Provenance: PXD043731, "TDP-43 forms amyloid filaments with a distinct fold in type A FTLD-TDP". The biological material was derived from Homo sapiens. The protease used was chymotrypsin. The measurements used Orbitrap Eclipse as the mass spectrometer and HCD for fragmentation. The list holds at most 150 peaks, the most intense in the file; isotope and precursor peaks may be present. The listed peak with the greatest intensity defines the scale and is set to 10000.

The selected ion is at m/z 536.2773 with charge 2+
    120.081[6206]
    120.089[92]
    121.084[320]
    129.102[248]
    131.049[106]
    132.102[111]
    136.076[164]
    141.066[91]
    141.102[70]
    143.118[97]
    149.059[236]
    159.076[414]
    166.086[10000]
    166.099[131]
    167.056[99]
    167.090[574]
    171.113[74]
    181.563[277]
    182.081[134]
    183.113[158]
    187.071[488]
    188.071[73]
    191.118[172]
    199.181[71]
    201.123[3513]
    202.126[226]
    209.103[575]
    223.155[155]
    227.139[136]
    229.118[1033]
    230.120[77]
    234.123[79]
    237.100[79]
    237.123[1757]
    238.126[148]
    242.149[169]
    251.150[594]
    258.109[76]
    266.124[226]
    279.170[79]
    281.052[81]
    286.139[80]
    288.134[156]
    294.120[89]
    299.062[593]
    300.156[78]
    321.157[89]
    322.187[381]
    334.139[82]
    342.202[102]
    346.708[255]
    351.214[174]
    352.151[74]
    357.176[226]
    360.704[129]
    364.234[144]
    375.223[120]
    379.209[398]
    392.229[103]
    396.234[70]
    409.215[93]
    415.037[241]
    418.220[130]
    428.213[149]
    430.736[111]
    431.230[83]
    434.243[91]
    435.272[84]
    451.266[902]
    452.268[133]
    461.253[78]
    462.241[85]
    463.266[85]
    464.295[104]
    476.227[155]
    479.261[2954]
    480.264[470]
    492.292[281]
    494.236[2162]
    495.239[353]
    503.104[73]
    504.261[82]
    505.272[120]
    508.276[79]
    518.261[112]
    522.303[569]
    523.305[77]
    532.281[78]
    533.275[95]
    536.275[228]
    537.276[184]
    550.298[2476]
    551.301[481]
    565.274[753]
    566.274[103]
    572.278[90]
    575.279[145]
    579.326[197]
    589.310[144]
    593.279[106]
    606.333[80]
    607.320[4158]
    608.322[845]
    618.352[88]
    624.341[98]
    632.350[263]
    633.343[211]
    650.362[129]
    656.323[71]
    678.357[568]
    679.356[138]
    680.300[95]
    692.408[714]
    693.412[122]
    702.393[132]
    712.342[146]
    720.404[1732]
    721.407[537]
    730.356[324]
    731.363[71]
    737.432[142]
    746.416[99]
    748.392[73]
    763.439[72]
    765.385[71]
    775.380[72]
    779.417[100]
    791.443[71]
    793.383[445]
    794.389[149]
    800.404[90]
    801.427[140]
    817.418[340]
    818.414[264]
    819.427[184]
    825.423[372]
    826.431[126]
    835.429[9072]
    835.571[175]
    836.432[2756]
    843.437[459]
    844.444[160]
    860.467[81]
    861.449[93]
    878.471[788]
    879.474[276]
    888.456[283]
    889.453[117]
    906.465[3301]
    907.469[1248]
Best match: DLLHAGLDAF (99%)
Monoisotopic mass: 1070.5397 Da
Precursor mass error: +0.4 ppm
Matched intensity: 82%
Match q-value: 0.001
Source protein: Phenylalanine--tRNA ligase, mitochondrial (FARS2, O95363)
Position in protein: 162-171
Protein's organism: Homo sapiens
Peak annotations: imm. F (120.081), imm. F iso1 (121.084), int. GL-CO (143.118), int. DA-CO (159.076), y1 (166.086), y1 iso1 (167.090), int. GL (171.113), int. DA (187.071), a2 (201.123), a2 iso1 (202.126), int. HA (209.103), int. LH-CO (223.155), b2 (229.118), b2 iso1 (230.120), y2 (237.123), y2 iso1 (238.126), int. AGL (242.149), int. LH (251.150), int. HAG (266.124), int. GLD (286.139), int. LDA (300.156), int. LHA (322.187), y3-H2O (334.139), b3 (342.202), y3 (352.151), int. AGLD (357.176), b7^2+ (360.704), int. LLH (364.234), int. LHAG (379.209), b8-H2O^2+ (409.215), b8^2+ (418.220), int. LLHA (435.272), a4 (451.266), a4 iso1 (452.268), b4-H2O (461.253), b4 (479.261), b4 iso1 (480.264), a5 (522.303), a5 iso1 (523.305), p^2+ (536.275), b5 (550.298), b5 iso1 (551.301), y6-H2O (575.279), a6 (579.326), b6-H2O (589.310), b6 (607.320), b6 iso1 (608.322), a7 (692.408), a7 iso1 (693.412), b7-H2O (702.393), y7-H2O (712.342), b7 (720.404), b7 iso1 (721.407), y7 (730.356), y7 iso1 (731.363), b8-H2O (817.418), b8-H2O iso1 (818.414), y8-H2O (825.423), y8-H2O iso1 (826.431), b8 (835.429), b8 iso1 (836.432), y8 (843.437), y8 iso1 (844.444), a9 (878.471), a9 iso1 (879.474), b9-H2O (888.456), b9-H2O iso1 (889.453), b9 (906.465), b9 iso1 (907.469)